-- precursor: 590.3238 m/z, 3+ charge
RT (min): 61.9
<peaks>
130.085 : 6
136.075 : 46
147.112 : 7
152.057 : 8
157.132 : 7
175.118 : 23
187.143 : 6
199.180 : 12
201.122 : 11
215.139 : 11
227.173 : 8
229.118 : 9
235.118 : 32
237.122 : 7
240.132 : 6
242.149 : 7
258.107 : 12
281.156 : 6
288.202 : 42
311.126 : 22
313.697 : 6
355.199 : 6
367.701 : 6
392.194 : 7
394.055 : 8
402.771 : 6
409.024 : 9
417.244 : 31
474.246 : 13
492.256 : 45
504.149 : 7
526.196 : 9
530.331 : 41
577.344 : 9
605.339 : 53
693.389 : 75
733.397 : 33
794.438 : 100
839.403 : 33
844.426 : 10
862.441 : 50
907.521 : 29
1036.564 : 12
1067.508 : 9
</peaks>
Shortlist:
#1 HPGTVIQELTYLELR [0.99]
Formula: C80H129N21O24 | Explained intensity: 78% | Species: Saccharomyces cerevisiae | Neutral mass: 1767.950 Da | Order taken from the database: H1-P2, G3-V5
Annotated peaks:
136.075 imm(Y)
175.118 y1
187.143 LT-CO internal
201.122 TV internal
215.139 LT internal
235.118 b2
242.149 IQ internal
258.107 QE internal
288.202 y2
355.199 PGTV internal
417.244 y3
474.246 b5-H2O
492.256 b5
530.331 y4
577.344 a6
605.339 b6
693.389 y5
733.397 b7
794.438 y6
844.426 b8-H2O
862.441 b8
907.521 y7
1036.564 y8

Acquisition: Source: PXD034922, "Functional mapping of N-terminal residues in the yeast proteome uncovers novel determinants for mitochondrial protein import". The sample material stems from Saccharomyces cerevisiae. The study tests whether N-terminal acetyltransferases NatA, NatB and NatC bind translating ribosomes that make specific sets of proteins, especially mitochondrial precursors for NatC. Protein A-tagged catalytic subunits (Ard1p, Nat3p, Mak3p) were immunoprecipitated by selective translating ribosome affinity purification, with an untagged strain as control. Co-purified proteins were identified by label-free LC-MS/MS in two independent experiments. Sample conditions: strain: BY4741; material: cells; genotype: ARD1-protein A tagged; treatment: bait Ard1p (NatA); extract: IgG affinity purification of translating ribosomes (sel-TRAP). Cleavage enzyme: trypsin. Spectra were recorded on Q Exactive using HCD fragmentation.